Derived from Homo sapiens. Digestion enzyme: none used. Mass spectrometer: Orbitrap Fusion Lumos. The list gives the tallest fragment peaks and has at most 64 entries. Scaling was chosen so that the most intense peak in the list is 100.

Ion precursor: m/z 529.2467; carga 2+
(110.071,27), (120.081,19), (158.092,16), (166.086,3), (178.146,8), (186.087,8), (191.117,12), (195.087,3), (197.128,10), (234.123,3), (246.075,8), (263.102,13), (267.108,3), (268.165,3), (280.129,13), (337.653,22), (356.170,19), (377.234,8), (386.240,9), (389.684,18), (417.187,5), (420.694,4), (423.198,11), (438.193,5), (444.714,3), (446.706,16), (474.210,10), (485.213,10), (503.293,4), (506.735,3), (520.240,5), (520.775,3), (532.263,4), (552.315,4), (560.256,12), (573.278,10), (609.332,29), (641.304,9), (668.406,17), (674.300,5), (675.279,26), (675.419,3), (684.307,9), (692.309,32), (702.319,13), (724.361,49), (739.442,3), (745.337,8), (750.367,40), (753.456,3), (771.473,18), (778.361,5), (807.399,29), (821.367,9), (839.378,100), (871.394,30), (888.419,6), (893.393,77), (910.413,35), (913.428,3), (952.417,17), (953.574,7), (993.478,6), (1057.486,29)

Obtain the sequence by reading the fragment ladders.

The neutral mass of the precursor (m/z 529.2467, 2+) is 1056.479 Da.

y ions read from the C-terminal end; the starting point is water plus a proton (19.018):
y1 166.086: +147.068 = F
y2 280.129: +114.043 = N
y3 417.187: +137.058 = H
y4 474.210: +57.023 = G
y5 573.278: +99.068 = V
y6 702.319: +129.041 = E
y7 839.378: +137.059 = H
y8 910.413: +71.035 = A
Remainder from the last y ion to MH+: 147.07 = F

b series read N-terminus first; origin at a proton (1.007):
b 356.170: +355.163 = unidentified residues
b 485.213: +129.043 = E
b 641.304: +156.091 = perhaps R, or G + V (order unknown)
b 778.361: +137.057 = H
Remainder from the last b ion to MH+ minus water: 261.11 = perhaps F + N (order unknown)

The peptide in the match is FAHEVGHNF, at 1056.478 Da by calculation.

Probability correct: 99%
Annotation:
- y1, 166.086
- y2, 280.129
- y3, 417.187
- y4, 474.210
- y5, 573.278
- y6, 702.319
- y7, 839.378
- y8, 910.413
- b3, 356.170
- b4, 485.213
- b6, 641.304
- b7, 778.361
- b7 2+, 389.684
- b8 2+, 446.706
- y2-NH3, 263.102
- y6-H2O, 684.307
- y7-H2O, 821.367
- y8-NH3, 893.393
- b8-NH3 2+, 438.193
- a2, 191.117
- a7, 750.367
- prec-H2O 2+, 520.240
- prec, 1057.486
- GH internal, 195.087
- HE internal, 267.108
- HEVG internal, 423.198
- immonium H, 110.071
- immonium F, 120.081